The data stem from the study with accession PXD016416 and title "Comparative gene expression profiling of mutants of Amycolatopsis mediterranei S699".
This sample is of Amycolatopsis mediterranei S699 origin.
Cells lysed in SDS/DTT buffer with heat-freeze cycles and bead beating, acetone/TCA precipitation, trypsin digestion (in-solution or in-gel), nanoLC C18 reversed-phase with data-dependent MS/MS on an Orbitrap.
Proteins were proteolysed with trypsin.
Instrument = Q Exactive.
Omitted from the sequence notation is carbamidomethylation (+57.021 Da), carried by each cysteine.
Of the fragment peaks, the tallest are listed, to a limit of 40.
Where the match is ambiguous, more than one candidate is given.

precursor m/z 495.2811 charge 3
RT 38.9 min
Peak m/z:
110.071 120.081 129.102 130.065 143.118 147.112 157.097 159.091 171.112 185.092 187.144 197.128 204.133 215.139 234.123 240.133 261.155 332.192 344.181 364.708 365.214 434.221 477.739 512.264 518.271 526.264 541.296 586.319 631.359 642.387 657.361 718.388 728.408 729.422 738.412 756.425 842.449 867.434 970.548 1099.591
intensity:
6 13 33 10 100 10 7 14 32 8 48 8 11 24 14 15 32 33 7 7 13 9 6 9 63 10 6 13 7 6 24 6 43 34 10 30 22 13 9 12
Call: AVTLEKNPLWAGGK (prob. 99%)
Elemental formula: C68H110N18O19
Theoretical neutral mass: 1482.8195 Da
Error: +1.4 ppm
Share of listed intensity explained: 76%
Bond coverage: 11 of 13
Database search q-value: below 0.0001
Observed mass: 1482.821 Da
Annotated peaks: 143.118: a2, 518.271: y5, 187.144: internal TL-CO, 728.408: y7, 129.102: y1-H2O, 332.192: y4, 171.112: b2, 261.155: y3, 756.425: b7, 657.361: y12++, 215.139: internal TL, 842.449: y8, 159.091: immonium W, 1099.591: y10, 204.133: y2, 147.112: y1, 738.412: b7-H2O, 970.548: y9, 197.128: internal TL-H2O, 344.181: internal TLE, 631.359: y6, 364.708: y7++, 642.387: b6, 541.296: y10-H2O++